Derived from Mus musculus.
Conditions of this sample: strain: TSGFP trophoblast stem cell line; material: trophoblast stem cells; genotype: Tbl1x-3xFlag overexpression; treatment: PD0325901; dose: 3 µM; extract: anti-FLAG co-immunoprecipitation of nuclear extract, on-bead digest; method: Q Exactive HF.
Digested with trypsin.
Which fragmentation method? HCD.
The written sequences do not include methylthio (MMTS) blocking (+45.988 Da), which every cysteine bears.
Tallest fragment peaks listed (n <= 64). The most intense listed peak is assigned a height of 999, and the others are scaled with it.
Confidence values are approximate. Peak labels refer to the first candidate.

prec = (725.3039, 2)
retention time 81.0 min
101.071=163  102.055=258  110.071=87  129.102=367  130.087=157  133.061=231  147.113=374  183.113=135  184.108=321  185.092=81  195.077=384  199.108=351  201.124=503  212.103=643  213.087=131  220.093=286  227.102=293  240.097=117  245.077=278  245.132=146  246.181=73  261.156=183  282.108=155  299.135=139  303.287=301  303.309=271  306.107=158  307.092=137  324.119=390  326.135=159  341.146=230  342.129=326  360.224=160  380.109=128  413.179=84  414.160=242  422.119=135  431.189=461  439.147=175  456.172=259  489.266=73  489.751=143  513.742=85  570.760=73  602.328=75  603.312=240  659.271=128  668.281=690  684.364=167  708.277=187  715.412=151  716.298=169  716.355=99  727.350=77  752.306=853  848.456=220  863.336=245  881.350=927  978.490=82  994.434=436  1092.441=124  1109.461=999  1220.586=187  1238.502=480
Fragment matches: 102.055 -> imm. E, 129.102 -> y1-H2O, 130.087 -> y1-NH3, 147.113 -> y1, 184.108 -> a2, 195.077 -> b2-NH3, 199.108 -> internal PE-CO, 212.103 -> b2, 227.102 -> internal PE, 245.077 -> internal ED, 246.181 -> y2, 324.119 -> b3-NH3, 341.146 -> b3, 342.129 -> internal PED, 360.224 -> y3, 439.147 -> b4-NH3, 456.172 -> b4, 489.266 -> y4, 603.312 -> y5, 659.271 -> y11-H2O++, 668.281 -> y11++, 716.298 -> precursor-H2O++, 752.306 -> y6, 863.336 -> y7-H2O, 881.350 -> y7, 994.434 -> y8, 1092.441 -> y9-NH3, 1109.461 -> y9, 1238.502 -> y10
Peptide: NPEDLECNENVK
Confidence in the match: 99%
Explained intensity: 64%
Bonds covered: 11 of 11
From protein: Histone-lysine N-methyltransferase SETD2 (Setd2, E9Q5F9)
Location: 2499-2510
Neutral mass: 1448.593 Da
Order taken from the database: none